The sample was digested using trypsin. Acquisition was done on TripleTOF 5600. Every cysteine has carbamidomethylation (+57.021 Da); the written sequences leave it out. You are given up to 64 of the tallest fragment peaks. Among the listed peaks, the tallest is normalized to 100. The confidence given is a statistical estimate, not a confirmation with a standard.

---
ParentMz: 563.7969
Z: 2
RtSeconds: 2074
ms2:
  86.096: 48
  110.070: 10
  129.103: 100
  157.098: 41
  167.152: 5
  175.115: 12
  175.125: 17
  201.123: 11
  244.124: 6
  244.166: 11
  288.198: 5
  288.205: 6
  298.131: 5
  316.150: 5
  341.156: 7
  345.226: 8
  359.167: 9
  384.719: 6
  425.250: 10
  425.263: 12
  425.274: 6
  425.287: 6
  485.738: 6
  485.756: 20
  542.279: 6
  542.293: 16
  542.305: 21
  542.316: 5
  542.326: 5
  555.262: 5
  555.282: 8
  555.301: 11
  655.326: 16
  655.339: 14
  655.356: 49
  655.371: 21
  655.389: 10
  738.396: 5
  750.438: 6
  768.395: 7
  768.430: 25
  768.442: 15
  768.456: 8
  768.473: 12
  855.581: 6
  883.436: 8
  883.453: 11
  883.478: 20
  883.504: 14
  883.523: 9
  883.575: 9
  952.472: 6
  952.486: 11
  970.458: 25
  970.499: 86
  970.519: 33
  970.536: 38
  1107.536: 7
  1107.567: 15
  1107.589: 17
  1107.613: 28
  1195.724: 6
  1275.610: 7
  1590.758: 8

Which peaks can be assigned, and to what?
y2 = 288.21, y3 = 425.26, y5 = 655.36, y6 = 768.44, y6(2+) = 384.72, y7 = 883.45, y8 = 970.50, y8(2+) = 485.76, b1 = 157.10, b8 = 952.47, y6-H2O = 750.44, y8-H2O = 952.49, a1 = 129.10, precursor-NH3(2+) = 555.28, int. SDL = 316.15, imm L/I = 86.10, imm H = 110.07

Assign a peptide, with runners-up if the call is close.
{"(carb)-ISDLTEHLR": "90%"}

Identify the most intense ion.
Peak at m/z 129.103, assigned a1: the first residue (I), charge 1+, minus CO.

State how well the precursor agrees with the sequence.
That is an error of +1.3 ppm, since the calculated m/z is 563.7962.

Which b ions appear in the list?
b1 and b8.

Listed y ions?
y2, y3, y5, y6, y7 and y8.